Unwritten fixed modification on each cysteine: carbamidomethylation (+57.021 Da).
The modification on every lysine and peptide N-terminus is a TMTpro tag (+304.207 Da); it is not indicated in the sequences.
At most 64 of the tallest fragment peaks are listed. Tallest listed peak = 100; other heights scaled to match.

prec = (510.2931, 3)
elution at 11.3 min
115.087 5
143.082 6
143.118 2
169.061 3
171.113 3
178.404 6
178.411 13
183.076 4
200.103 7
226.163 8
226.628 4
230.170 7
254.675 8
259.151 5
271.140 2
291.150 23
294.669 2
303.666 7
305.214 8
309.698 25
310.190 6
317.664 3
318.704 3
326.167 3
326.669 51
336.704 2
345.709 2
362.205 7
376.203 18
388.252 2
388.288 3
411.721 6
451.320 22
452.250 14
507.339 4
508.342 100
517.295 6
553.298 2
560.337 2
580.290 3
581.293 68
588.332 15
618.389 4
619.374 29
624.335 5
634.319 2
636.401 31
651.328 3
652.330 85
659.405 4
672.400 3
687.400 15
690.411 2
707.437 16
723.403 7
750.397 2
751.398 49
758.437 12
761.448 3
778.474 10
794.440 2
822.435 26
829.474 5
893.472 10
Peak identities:
451.320	y1
226.163	y1^2
508.342	y2
254.675	y2^2
636.401	y3
318.704	y3^2
707.437	y4
778.474	y5
452.250	b1
581.293	b2
652.330	b3
751.398	b4
822.435	b5
893.472	b6
618.389	y3-H2O
619.374	y3-NH3
310.190	y3-NH3^2
690.411	y4-NH3
345.709	y4-NH3^2
761.448	y5-NH3
517.295	b2-CH4SO
588.332	b3-CH4SO
634.319	b3-H2O
687.400	b4-CH4SO
758.437	b5-CH4SO
829.474	b6-CH4SO
553.298	a2
624.335	a3
723.403	a4
794.440	a5
115.087	int. AA-CO
143.082	int. AA
143.118	int. AV-CO
171.113	int. AV
200.103	int. AQ
271.140	int. AAQ
305.214	tag ion
Call: M[+15.9949]EAVAAQGK - high
Mods: oxidation on M1; Share of listed intensity explained: 74%; Bond coverage: 8 of 8; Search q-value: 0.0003; Order not fixed by the main ion series: none

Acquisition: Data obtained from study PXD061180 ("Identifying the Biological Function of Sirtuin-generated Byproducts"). Biological source: Homo sapiens. Sample conditions: strain: HCT116; material: cell lysate; extract: soluble fraction after 48-58 °C heat gradient; multiplexed treatments: water control, O-acetyl-ADP-ribose, ADP-ribose, nicotinamide, NAD, AMP (1 mM each). Peptides were produced with trypsin as the protease. Spectra were recorded on Orbitrap Fusion Lumos using HCD fragmentation.